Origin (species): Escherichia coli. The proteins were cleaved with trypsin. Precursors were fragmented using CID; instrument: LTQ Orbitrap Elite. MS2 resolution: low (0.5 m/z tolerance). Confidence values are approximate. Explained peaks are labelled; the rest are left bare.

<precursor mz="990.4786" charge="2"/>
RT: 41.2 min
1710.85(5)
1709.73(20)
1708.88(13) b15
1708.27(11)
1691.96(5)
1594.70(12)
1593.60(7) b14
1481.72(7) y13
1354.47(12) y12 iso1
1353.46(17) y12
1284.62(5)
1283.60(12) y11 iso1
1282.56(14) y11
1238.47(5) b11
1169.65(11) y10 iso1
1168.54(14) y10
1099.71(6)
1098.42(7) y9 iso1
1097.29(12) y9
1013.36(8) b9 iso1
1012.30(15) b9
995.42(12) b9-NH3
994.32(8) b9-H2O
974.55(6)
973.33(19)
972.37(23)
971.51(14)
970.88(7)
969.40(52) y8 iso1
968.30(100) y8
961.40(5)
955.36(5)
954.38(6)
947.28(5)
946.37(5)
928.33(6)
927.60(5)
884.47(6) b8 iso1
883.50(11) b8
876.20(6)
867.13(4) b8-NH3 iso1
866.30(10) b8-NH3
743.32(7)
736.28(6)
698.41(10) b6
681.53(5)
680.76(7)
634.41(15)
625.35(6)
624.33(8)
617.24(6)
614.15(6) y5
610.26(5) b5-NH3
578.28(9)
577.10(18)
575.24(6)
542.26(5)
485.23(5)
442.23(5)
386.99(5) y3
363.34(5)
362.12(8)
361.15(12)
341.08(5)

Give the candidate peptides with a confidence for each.
LEQQQANAEPEQQVDPR
Confidence: near certain, 99%